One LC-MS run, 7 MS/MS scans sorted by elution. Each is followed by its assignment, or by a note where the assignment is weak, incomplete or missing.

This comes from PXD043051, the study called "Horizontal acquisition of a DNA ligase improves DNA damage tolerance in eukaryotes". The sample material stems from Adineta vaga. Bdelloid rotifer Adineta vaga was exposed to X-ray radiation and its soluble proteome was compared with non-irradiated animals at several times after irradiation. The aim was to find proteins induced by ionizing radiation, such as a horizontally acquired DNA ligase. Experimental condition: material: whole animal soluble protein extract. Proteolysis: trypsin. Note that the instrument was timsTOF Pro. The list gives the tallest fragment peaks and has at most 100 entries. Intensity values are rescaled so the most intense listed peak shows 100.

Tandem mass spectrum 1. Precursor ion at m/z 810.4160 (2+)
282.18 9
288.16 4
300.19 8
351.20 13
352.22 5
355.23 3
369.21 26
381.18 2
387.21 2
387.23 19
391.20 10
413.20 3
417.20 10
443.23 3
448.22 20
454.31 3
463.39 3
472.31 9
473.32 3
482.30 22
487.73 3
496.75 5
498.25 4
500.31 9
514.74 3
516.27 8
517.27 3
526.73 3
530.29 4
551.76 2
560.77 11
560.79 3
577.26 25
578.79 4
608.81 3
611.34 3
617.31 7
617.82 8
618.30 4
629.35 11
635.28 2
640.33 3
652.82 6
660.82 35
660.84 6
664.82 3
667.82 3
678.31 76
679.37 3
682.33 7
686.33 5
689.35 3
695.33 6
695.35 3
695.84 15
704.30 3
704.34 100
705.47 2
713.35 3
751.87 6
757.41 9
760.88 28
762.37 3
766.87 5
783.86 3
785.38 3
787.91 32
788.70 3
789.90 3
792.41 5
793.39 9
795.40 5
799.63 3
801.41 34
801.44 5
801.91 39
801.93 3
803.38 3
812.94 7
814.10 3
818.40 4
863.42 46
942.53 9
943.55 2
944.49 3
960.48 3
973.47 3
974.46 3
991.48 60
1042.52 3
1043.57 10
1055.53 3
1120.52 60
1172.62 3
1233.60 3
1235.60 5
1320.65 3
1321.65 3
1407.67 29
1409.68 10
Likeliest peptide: VISSIEQK[Carbamidomethyl]TEGSER, probability 90%
Mods: carbamidomethylation on K8; Chemical formula: C66H114N20O27; Calculated monoisotopic mass: 1618.8162 Da; Backbone bonds with an ion: 11 of 13
Identified fragments: 391.20 y3, 448.22 y4, 577.26 y5, 678.31 y6, 863.42 y7, 991.48 y8, 1120.52 y9, 560.77 y9^2, 1233.60 y10, 617.31 y10^2, 1320.65 y11, 660.82 y11^2, 1407.67 y12, 704.34 y12^2, 760.88 y13^2, 300.19 b3, 387.23 b4, 500.31 b5, 629.35 b6, 757.41 b7, 942.53 b8, 1043.57 b9, 1172.62 b10, 973.47 y8-H2O, 974.46 y8-NH3, 487.73 y8-NH3^2, 551.76 y9-H2O^2, 695.33 y12-H2O^2, 695.84 y12-NH3^2, 751.87 y13-H2O^2, 282.18 b3-H2O, 369.21 b4-H2O, 482.30 b5-H2O, 611.34 b6-H2O, 472.31 a5, 801.41 parent-H2O^2, 801.91 parent-NH3^2, 417.20 int. SSIE, 443.23 int. EQK[Carbamidomethyl], 1321.65 y11+i

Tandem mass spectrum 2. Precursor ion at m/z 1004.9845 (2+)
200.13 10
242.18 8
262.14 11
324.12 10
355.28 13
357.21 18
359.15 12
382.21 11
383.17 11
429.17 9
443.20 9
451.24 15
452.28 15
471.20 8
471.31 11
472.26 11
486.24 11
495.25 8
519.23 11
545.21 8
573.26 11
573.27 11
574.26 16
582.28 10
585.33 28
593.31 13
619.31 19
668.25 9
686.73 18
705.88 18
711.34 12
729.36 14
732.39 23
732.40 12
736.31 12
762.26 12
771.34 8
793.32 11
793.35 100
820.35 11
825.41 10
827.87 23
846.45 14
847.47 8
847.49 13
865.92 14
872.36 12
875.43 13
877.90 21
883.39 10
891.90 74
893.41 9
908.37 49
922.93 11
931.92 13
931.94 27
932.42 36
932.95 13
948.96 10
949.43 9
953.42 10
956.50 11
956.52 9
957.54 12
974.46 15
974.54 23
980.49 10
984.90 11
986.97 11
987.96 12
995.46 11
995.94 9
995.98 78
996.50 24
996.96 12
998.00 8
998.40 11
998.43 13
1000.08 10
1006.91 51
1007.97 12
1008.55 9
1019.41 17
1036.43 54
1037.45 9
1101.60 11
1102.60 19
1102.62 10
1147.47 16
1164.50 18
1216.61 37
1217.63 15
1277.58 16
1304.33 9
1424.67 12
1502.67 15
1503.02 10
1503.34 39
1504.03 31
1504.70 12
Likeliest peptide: IIKDDFLQQN[Deamidated]GYSSHDK, probability 99%
Mods: deamidation on N10; Chemical formula: C88H133N23O31; Calculated monoisotopic mass: 2007.9538 Da; Backbone bonds with an ion: 12 of 16
Identified fragments: 262.14 y2, 486.24 y4, 573.26 y5, 793.35 y7, 908.37 y8, 1036.43 y9, 1164.50 y10, 1277.58 y11, 1424.67 y12, 827.87 y14^2, 891.90 y15^2, 355.28 b3, 585.33 b5, 732.39 b6, 1101.60 b9, 1216.61 b10, 931.94 b16^2, 1019.41 y9-NH3, 1147.47 y10-NH3, 883.39 y15-NH3^2, 452.28 b4-H2O, 956.50 b8-NH3, 865.92 b15-NH3^2, 922.93 b16-H2O^2, 995.98 parent-H2O^2, 242.18 int. IK, 357.21 int. IKD, 429.17 int. QQN[Deamidated]G

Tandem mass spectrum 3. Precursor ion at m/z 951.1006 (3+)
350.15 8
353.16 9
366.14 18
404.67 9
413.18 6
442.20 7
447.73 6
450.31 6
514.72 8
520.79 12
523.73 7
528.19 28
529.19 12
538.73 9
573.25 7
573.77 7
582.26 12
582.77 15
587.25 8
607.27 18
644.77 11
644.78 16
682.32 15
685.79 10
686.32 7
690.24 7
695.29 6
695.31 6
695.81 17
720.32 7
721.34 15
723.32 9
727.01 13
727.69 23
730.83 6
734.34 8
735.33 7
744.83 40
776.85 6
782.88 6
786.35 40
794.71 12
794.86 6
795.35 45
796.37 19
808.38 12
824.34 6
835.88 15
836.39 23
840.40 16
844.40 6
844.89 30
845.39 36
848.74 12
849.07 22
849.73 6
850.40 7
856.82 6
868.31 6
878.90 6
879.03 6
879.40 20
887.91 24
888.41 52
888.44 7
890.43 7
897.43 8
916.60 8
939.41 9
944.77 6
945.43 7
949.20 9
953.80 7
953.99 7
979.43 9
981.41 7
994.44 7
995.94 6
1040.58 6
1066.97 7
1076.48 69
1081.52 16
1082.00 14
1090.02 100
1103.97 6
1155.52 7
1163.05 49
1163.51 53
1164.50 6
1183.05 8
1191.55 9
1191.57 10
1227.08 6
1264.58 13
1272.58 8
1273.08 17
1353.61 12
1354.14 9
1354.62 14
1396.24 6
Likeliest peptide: TNHYGHNSYVN[Deamidated]TVTVSPDGSLC[Carbamidomethyl]ASGGR, probability 90%
Mods: deamidation on N11 and carbamidomethylation on C22; Chemical formula: C118H179N37O44S; Calculated monoisotopic mass: 2850.2627 Da; Backbone bonds with an ion: 13 of 26
Identified fragments: 607.27 y6, 979.43 y10, 1076.48 y11, 538.73 y11^2, 1163.51 y12, 582.26 y12^2, 682.32 y14^2, 353.16 b3, 573.25 b5, 824.34 b7, 587.25 b10^2, 644.77 b11^2, 695.29 b12^2, 744.83 b13^2, 795.35 b14^2, 844.89 b15^2, 888.41 b16^2, 994.44 b18^2, 786.35 b14-H2O^2, 835.88 b15-H2O^2, 836.39 b15-NH3^2, 879.40 b16-H2O^2, 1273.08 b24-H2O^2, 945.43 parent-NH3^3, 582.77 y12^2+i, 845.39 b15^2+i

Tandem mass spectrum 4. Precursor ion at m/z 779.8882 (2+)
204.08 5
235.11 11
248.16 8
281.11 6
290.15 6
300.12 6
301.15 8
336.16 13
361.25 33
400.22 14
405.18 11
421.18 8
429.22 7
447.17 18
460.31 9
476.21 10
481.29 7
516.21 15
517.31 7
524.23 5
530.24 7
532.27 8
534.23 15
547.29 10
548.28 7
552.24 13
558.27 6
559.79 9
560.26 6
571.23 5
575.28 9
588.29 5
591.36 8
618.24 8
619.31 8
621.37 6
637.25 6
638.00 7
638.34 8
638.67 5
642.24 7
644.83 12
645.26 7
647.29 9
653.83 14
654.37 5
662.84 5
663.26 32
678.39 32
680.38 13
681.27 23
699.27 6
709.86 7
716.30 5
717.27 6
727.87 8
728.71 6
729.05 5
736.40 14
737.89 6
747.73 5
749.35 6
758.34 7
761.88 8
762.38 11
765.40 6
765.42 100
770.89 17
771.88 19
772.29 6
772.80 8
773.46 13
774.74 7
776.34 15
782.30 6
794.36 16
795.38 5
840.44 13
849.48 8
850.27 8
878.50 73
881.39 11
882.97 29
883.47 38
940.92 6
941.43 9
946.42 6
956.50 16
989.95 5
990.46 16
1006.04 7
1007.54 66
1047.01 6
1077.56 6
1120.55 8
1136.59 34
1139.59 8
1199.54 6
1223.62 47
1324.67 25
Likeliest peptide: SFTSEEISSMVLTK, probability 75% or none of these, probability 25%
Identified fragments: 248.16 y2, 361.25 y3, 460.31 y4, 591.36 y5, 678.39 y6, 765.42 y7, 878.50 y8, 1007.54 y9, 1136.59 y10, 1223.62 y11, 1324.67 y12, 662.84 y12^2, 235.11 b2, 336.16 b3, 681.27 b6, 794.36 b7, 881.39 b8, 559.79 y10-H2O^2, 653.83 y12-H2O^2, 405.18 b4-H2O, 534.23 b5-H2O, 663.26 b6-H2O, 776.34 b7-H2O, 770.89 parent-H2O^2, 447.17 int. TSEE

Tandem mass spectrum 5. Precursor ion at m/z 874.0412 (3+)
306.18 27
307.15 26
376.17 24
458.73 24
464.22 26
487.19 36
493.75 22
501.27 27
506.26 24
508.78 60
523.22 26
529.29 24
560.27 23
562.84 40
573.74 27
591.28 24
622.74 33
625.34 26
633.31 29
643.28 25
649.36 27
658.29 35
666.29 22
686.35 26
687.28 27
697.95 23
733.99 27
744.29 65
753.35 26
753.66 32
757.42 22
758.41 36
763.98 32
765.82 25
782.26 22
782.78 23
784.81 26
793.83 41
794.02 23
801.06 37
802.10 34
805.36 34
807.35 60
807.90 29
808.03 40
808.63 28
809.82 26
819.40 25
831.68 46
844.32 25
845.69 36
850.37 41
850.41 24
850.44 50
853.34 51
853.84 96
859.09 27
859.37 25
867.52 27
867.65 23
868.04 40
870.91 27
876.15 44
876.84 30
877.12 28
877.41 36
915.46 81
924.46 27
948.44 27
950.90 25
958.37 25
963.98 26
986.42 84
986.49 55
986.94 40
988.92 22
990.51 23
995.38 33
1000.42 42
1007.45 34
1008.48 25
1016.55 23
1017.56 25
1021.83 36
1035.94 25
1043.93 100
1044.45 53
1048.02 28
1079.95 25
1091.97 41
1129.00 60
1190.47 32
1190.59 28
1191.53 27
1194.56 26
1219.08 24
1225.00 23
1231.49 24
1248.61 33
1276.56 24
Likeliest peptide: AEYGLDATNVGDEGGFAPNIESAER with a calcium ion in place of two protons (+37.947 Da); the site is not settled, probability 40% or none of these, probability 60%
Identified fragments: 591.28 y5, 915.46 y8, 986.49 y9, 493.75 y9^2, 1190.59 y11, 793.83 y15^2, 950.90 y18^2, 986.42 y19^2, 1043.93 y20^2, 1129.00 y22^2, 807.35 y23^3, 850.37 y24^3, 686.35 y6-H2O, 784.81 y15-H2O^2, 1091.97 y21-NH3^2, 868.04 parent-H2O^3

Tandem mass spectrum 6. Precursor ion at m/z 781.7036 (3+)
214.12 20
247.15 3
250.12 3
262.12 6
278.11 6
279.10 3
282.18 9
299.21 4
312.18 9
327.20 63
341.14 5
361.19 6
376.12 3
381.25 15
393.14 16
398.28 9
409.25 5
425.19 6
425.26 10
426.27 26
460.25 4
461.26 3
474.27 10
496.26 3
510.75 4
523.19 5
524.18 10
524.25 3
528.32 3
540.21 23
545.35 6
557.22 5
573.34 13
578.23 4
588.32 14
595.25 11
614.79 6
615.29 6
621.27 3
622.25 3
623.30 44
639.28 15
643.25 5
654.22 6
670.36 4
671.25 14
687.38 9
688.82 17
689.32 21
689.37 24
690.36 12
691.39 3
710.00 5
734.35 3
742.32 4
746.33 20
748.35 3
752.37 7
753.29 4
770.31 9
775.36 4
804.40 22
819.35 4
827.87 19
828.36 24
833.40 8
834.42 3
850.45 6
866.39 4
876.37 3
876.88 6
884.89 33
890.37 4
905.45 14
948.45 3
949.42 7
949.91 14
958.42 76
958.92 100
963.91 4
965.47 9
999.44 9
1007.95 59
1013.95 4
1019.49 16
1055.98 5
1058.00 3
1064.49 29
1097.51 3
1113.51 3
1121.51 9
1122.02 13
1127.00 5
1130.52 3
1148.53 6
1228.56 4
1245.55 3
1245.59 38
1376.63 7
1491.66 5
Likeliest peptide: VNIVFNYDMPEDTDTYLHR picked at isotope +1, probability 99%
Mods: none; Chemical formula: C104H152N26O34S; Calculated monoisotopic mass: 2341.0685 Da; Backbone bonds with an ion: 14 of 18
Identified fragments: 312.18 y2, 425.26 y3, 588.32 y4, 689.37 y5, 804.40 y6, 905.45 y7, 828.36 y13^2, 958.92 y15^2, 1122.02 y18^2, 748.35 y18^3, 214.12 b2, 327.20 b3, 426.27 b4, 573.34 b5, 687.38 b6, 850.45 b7, 965.47 b8, 1228.56 y10-H2O, 614.79 y10-H2O^2, 819.35 y13-H2O^2, 876.37 y14-H2O^2, 949.91 y15-H2O^2, 999.44 y16-H2O^2, 1055.98 y17-H2O^2, 1113.51 y18-NH3^2, 409.25 b4-NH3, 670.36 b6-NH3, 948.45 b8-NH3, 299.21 a3, 398.28 a4, 545.35 a5, 775.36 parent-H2O^3, 361.19 int. VFN, 393.14 int. NYD, 425.19 int. FNY, 474.27 int. NIVF, 524.18 int. NYDM, 524.25 int. VFNY, 540.21 int. FNYD, 615.29 y10-H2O^2+i, 876.88 y14-H2O^2+i

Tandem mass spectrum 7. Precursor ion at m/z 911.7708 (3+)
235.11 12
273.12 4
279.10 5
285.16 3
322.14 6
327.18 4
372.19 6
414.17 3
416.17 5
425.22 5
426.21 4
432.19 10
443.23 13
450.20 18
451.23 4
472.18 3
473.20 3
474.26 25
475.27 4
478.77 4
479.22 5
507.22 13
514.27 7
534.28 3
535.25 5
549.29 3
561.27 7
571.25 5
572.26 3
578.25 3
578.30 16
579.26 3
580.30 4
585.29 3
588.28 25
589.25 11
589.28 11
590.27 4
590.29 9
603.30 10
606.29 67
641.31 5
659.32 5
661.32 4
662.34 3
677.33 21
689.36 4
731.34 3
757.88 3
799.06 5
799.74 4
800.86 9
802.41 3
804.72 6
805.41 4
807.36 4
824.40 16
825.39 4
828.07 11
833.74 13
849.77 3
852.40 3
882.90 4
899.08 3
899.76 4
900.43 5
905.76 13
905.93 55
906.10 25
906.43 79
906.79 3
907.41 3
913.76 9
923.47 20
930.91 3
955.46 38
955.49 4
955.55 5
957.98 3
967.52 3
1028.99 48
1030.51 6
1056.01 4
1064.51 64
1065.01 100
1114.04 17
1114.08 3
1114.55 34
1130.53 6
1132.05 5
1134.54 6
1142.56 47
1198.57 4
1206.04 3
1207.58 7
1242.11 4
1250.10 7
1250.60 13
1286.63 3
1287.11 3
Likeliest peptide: YASQGVAFVPISGWHGDNMIEPTEK, probability 90%
Mods: none; Chemical formula: C123H181N31O38S; Calculated monoisotopic mass: 2732.2905 Da; Backbone bonds with an ion: 11 of 24; Termini: one end was not made by the enzyme
Identified fragments: 474.26 y4, 603.30 y5, 800.86 y14^2, 905.93 y16^2, 955.46 y17^2, 1028.99 y18^2, 1064.51 y19^2, 1114.04 y20^2, 1142.56 y21^2, 804.72 y22^3, 1250.10 y23^2, 833.74 y23^3, 235.11 b2, 322.14 b3, 450.20 b4, 507.22 b5, 606.29 b6, 677.33 b7, 824.40 b8, 923.47 b9, 1130.53 b21^2, 585.29 y5-H2O, 1056.01 y19-NH3^2, 432.19 b4-H2O, 588.28 b6-H2O, 659.32 b7-H2O, 807.36 b8-NH3, 906.43 b9-NH3, 479.22 a5, 578.30 a6, 905.76 parent-H2O^3, 906.10 parent-NH3^3, 273.12 int. SQG, 372.19 int. SQGV, 1065.01 y19^2+i, 1114.55 y20^2+i, 1250.60 y23^2+i